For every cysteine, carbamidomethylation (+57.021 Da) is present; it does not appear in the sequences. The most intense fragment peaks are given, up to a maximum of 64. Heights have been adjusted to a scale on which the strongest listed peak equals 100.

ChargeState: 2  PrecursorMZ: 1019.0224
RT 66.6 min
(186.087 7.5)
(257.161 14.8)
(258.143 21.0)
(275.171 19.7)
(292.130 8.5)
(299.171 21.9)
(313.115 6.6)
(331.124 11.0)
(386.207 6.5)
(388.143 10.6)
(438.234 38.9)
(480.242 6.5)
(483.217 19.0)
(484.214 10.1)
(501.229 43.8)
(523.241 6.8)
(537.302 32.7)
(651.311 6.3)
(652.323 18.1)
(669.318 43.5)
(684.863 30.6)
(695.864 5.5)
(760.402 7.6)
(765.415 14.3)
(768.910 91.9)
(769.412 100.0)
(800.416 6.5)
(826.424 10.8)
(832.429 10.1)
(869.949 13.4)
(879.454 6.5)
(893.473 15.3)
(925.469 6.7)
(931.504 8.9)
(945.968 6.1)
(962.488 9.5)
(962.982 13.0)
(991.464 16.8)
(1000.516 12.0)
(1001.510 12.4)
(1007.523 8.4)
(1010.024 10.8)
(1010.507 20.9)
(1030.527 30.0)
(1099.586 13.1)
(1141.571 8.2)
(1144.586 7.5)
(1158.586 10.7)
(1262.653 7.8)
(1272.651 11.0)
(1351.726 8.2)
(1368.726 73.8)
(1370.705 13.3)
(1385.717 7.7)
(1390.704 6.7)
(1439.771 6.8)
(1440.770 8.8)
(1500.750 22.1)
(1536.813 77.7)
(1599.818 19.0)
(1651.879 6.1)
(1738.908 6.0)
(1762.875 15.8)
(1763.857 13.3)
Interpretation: LGQSDPAPLQHQLDVYQK (near certain)
Mods: none
Elemental formula: C90H141N25O29
Calculated monoisotopic mass: 2036.0327 Da
Explained intensity: 86%
Bond coverage: 15 of 17
Protein match: Transketolase (Tkt, G3GUU5)
Position in protein: 187-204
Measured neutral mass: 2036.030 Da
Peak labels: 186.087: int(GQ), 257.161: y2-H2O, 258.143: y2-NH3, 275.171: y2, 292.130: int(YQ), 299.171: b3, 313.115: int(QSD-H2O), 331.124: int(QSD), 386.207: b4, 388.143: int(GQSD), 438.234: y3, 483.217: b5-H2O, 501.229: b5, 537.302: y4, 651.311: b7-H2O, 652.323: y5, 669.318: b7, 684.863: y11++, 760.402: y13-NH3++, 765.415: y6, 768.910: y13++, 769.412: y13++ isotope, 800.416: b15++, 826.424: y14++, 869.949: y15++, 879.454: b9, 893.473: y7, 925.469: y16-NH3++, 945.968: b17++, 962.488: y17++, 962.982: y17++ isotope, 1007.523: b10, 1010.024: parent-H2O++, 1010.507: parent-NH3++, 1030.527: y8, 1141.571: y9-NH3, 1144.586: b11, 1158.586: y9, 1272.651: b12, 1368.726: y11, 1385.717: b13, 1439.771: y12, 1440.770: y12 isotope, 1500.750: b14, 1536.813: y13, 1599.818: b15, 1762.875: b16

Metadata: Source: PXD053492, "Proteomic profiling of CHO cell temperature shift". The material is from Cricetulus griseus. Recorded for this sample: strain: CHO-K1 (monoclonal antibody producing); material: cells; medium: SFM-II; treatment: 37 °C (no shift). The sample was digested using trypsin. Data were collected with HCD fragmentation on Orbitrap Eclipse.